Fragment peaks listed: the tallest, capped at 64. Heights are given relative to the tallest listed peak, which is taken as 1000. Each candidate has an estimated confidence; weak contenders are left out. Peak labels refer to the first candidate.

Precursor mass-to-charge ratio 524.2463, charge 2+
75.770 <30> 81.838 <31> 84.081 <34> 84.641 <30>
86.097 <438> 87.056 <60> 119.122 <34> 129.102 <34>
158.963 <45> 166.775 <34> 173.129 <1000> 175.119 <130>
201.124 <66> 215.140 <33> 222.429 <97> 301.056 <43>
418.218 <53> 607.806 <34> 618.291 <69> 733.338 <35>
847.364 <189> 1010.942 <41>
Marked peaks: y1 +R 175.12, y3 +GW 418.22, y5 +EA 618.29, y6 +D 733.34, y7 +N 847.36, b2 +SI 201.12, a2 173.13, immonium L/I 86.10, immonium N 87.06
Ranking:
#1 SINDEAGWR, very high
Matched intensity: 80%
Order not fixed by the main ion series: S1-I2, E5-A6, G7-W8

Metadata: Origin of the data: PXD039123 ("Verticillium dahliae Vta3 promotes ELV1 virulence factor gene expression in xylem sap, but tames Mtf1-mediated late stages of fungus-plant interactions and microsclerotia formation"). Species sampled: Verticillium dahliae JR2. The sample: strain: JR2; material: mycelium; medium: potato dextrose medium; time: 5 days growth; extract: GFP-Trap pull-down eluate. Digested with trypsin. Spectra were acquired on Q Exactive HF. Processing: isotope clusters collapsed and converted to charge 1; other peaks left as measured.